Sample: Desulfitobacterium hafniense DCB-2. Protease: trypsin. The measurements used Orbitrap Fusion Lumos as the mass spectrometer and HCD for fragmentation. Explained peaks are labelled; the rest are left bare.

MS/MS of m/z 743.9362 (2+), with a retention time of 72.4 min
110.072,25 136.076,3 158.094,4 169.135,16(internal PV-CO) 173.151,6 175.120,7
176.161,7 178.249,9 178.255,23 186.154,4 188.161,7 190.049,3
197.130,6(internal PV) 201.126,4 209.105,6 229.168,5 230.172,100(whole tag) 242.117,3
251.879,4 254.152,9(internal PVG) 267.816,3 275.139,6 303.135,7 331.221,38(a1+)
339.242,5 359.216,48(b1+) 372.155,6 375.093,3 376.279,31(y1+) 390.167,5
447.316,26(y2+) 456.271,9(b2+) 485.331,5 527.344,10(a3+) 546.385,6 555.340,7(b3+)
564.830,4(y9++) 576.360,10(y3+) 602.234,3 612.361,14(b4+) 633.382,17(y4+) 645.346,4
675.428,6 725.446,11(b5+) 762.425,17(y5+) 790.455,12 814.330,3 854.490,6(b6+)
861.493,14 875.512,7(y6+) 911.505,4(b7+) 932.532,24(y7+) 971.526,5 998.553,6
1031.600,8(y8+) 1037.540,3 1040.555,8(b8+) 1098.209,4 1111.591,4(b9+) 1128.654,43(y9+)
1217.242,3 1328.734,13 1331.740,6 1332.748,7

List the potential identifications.
[TMT6plex]-EPVGLEGQ[Deamidated]AK[TMT6plex]
Assignment confidence: 99%
Other contenders: none close

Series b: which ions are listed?
b1, b2, b3, b4, b5, b6, b7, b8 and b9.

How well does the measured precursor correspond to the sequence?
The computed m/z is 743.9295; the error is therefore +9.0 ppm.

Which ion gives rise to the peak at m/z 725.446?
The signal at m/z 725.446 is annotated b5+: the first 5 residues (EPVGL), charge 1+.

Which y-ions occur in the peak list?
y1, y2, y3, y4, y5, y6, y7, y8 and y9.